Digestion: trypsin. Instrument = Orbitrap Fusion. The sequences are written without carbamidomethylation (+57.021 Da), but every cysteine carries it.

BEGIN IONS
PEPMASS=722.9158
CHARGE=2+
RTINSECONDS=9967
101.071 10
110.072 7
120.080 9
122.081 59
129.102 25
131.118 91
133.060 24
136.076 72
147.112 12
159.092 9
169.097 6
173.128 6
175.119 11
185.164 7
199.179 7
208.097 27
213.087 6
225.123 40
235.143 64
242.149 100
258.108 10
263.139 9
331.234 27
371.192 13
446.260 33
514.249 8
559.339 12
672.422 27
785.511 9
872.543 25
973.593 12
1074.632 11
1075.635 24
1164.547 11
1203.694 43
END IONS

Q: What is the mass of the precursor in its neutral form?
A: 1443.817 Da. Working: subtract the proton mass 1.00728 from the m/z, then multiply by 2.

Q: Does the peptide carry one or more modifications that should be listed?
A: No modifications to list.

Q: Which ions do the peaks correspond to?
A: {"y1": 147.112, "y3": 331.234, "y4": 446.260, "y5": 559.339, "y6": 672.422, "y7": 785.511, "y8": 872.543, "y9": 973.593, "y10": 1074.632, "b2": 242.149, "b3": 371.192, "y1-H2O": 129.102, "b2-NH3": 225.123, "internal QE": 258.108, "imm. Q": 101.071}

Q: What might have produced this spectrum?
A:
1. LQETTSILLDALK: 99%

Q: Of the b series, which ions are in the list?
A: b2 and b3.

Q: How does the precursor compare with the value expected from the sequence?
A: Calculated m/z 722.9165 implies an error of -1.0 ppm.

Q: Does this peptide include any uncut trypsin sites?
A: There are none.

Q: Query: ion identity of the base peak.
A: Ion: b2. m/z: 242.149. Corresponds to the first 2 residues (LQ), charge 1+.